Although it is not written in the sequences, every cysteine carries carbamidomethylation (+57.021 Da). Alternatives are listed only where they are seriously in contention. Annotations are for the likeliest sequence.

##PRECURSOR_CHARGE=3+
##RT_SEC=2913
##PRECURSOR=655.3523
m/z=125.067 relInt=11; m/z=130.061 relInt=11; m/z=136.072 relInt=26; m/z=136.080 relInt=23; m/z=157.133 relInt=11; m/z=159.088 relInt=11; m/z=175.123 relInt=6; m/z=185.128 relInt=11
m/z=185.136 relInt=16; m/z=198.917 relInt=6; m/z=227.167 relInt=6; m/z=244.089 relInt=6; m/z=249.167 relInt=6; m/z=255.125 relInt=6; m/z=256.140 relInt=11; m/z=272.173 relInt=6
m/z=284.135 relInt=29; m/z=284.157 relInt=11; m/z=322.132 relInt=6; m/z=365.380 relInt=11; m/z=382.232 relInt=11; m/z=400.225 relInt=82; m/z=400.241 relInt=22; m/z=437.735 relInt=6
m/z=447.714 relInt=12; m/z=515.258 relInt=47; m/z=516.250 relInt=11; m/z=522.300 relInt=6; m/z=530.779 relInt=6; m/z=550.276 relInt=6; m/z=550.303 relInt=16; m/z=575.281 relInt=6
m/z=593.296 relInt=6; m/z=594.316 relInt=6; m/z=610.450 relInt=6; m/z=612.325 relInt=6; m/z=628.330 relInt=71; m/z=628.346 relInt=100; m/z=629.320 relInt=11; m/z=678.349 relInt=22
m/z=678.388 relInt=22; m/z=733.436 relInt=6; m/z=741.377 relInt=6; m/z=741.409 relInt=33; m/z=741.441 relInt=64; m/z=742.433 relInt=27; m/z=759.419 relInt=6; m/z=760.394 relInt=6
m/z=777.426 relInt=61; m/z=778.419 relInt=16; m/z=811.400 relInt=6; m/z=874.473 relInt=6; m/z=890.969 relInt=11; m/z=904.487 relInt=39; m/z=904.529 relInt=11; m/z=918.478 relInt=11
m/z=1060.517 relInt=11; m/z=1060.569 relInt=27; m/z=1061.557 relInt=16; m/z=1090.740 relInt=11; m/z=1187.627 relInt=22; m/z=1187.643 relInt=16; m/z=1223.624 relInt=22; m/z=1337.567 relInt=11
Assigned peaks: 175.12 = y1, 272.17 = y2, 400.23 = y3, 515.26 = y4, 628.35 = y5, 741.44 = y6, 904.49 = y7, 1187.63 = y9, 594.32 = y9++, 185.13 = b2, 550.30 = b5, 678.35 = b6, 777.43 = b7, 874.47 = b8, 437.74 = b8++, 1060.57 = b9, 530.78 = b9++, 1223.62 = b10, 612.33 = b10++, 759.42 = b7-H2O, 760.39 = b7-NH3, 157.13 = a2, 522.30 = a5, 244.09 = int DQ, 256.14 = int PW-CO, 284.14 = int PW, 742.43 = y6 isotope, 778.42 = b7 isotope, 1061.56 = b9 isotope
Possible identities:
1) AIEVHQVPWYIIDQPR	99%
Formula: C92H138N24O24 | Calculated monoisotopic mass: 1963.0316 Da | Bonds covered: 12 of 15 | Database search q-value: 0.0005 | Observed mass: 1963.035 Da | Order taken from the database: A1-I2, E3-H5

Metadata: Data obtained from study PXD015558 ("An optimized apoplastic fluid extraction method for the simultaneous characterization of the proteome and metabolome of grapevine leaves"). The sample derives from Vitis vinifera. The sample: material: leaf apoplastic fluid; extract: apoplastic proteins, methanol/ammonium acetate precipitated, in-gel trypsin digest. Digested with trypsin. The mass spectrometer used for acquisition was TripleTOF 6600.